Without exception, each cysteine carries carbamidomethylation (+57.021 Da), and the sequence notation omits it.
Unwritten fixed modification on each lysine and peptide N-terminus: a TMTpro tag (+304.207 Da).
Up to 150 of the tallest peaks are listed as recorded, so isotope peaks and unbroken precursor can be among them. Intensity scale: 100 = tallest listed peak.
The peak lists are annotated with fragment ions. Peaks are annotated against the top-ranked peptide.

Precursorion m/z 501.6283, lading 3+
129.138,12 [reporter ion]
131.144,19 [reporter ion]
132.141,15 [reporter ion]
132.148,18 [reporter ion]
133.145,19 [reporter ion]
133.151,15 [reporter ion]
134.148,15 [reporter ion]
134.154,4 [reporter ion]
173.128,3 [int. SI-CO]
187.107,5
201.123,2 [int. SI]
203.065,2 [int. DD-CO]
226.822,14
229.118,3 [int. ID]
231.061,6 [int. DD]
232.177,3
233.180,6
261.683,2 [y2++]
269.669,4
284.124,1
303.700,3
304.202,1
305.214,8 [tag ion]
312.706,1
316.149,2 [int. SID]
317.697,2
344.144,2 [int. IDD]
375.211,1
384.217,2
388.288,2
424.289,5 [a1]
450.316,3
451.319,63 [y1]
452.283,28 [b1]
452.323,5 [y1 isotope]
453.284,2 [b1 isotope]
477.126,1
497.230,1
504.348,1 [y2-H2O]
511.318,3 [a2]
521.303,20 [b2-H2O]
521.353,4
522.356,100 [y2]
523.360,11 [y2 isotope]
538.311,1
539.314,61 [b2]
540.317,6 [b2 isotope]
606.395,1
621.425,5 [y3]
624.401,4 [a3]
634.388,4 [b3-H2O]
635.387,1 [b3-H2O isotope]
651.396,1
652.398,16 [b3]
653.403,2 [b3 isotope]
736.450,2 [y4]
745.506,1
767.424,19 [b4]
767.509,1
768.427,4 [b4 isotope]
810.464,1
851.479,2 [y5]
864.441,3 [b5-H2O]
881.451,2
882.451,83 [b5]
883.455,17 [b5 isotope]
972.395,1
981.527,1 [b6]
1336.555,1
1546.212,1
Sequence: FSIDDVAK
Estimated confidence: 99%
Close rivals: none in contention
Calculated mass: 1501.8637 Da
Error: -0.4 ppm
Explained intensity: 91%
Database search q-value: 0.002
Precursor neutral mass: 1501.863 Da
Termini: one end was not made by the enzyme

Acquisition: Protease used: trypsin. Spectrometer: Orbitrap Fusion Lumos.